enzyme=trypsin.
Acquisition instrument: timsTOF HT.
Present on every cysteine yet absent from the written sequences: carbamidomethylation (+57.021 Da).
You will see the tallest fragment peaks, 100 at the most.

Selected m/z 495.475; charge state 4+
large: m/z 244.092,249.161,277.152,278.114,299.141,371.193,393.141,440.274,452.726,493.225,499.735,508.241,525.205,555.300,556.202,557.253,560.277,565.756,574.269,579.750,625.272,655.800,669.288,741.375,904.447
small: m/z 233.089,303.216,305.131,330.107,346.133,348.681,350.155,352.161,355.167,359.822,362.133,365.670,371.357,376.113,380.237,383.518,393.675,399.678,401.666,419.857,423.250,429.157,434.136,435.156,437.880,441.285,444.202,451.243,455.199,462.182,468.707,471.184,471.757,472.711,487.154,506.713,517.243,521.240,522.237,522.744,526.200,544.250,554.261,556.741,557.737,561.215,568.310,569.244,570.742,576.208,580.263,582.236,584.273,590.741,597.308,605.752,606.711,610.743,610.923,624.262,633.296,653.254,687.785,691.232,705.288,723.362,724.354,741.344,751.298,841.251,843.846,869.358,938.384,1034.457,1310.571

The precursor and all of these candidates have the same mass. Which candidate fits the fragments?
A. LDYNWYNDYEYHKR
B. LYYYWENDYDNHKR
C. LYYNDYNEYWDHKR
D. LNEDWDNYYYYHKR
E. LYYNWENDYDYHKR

LYYNDYNEYWDHKR, labeled C.

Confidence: 0.99
Peak identities: 452.73 (y6 2+) | 555.30 (y4) | 440.27 (y3) | 741.38 (y5) | 669.29 (b5) | 393.14 (internal YND) | 277.15 (b2) | 249.16 (a2) | 574.27 (y8 2+) | 904.45 (y6) | 278.11 (internal YN) | 565.76 (y8-NH3 2+) | 556.20 (internal YYND) | 244.09 (internal NE) | 508.24 (y7-H2O 2+) | 371.19 (y5 2+) | 655.80 (y9 2+) | 303.22 (y2) | 554.26 (b4) | 724.35 (y5-NH3) | 723.36 (y5-H2O) | 517.24 (y7 2+) | 423.25 (y3-NH3)